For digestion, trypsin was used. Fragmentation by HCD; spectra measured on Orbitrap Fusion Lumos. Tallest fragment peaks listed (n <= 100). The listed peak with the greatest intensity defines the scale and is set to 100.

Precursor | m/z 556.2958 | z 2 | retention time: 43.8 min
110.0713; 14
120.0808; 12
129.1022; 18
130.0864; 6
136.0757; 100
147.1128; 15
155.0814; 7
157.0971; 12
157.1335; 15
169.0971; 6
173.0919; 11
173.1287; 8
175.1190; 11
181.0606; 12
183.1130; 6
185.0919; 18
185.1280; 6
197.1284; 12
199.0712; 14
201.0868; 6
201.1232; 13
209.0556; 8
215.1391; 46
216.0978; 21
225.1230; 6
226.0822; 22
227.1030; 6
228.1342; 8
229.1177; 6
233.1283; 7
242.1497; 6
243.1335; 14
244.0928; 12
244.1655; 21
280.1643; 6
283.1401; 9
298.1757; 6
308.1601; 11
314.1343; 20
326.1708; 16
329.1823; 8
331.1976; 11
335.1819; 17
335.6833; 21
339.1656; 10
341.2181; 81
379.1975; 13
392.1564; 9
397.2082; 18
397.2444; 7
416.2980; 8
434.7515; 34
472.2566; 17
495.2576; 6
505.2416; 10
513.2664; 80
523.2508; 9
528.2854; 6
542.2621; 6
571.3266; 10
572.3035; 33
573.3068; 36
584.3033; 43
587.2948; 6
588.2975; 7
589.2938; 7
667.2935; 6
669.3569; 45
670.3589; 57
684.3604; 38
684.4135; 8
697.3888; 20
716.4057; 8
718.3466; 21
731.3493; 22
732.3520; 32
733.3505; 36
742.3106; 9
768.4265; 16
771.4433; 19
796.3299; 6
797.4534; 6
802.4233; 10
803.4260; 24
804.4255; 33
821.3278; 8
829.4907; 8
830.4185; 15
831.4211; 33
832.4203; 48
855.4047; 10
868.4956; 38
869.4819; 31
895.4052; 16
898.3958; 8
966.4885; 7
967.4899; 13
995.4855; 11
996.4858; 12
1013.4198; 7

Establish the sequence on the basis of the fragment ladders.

For precursor m/z 556.2958 and charge 2+: neutral mass 1110.577 Da.

y ions read from the C-terminal end; the starting point is water plus a proton (19.018):
y1 147.1128: +128.0950 = K
y2 244.1655: +97.0527 = P
y3 341.2181: +97.0526 = P
y4 472.2566: +131.0385 = M
y5 571.3266: +99.0700 = V
y6 684.4135: +113.0869 = L/I
y7 771.4433: +87.0298 = S
y8 868.4956: +97.0523 = P
From the last y ion up to MH+: 243.09 = maybe D + Q, or E + N, or G + W; order not shown

From these steps alone: (243.09 Da)PSLVMPPK. L stands for leucine or isoleucine, which have the same mass.

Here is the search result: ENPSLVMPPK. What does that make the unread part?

243.09 Da is EN, whose residues add up to 243.086.
The peptide's calculated mass is 1110.574 Da.

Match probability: 99%
Fragment annotation: 129.1022 y(1)-H2O+; 130.0864 y(1)-NH3+; 147.1128 y(1)+; 216.0978 a(2)+; 226.0822 b(2)-H2O+; 244.0928 b(2)+; 244.1655 y(2)+; 341.2181 y(3)+; 434.7515 y(8)++; 472.2566 y(4)+; 523.2508 b(5)-H2O+; 571.3266 y(5)+; 684.4135 y(6)+; 771.4433 y(7)+; 868.4956 y(8)+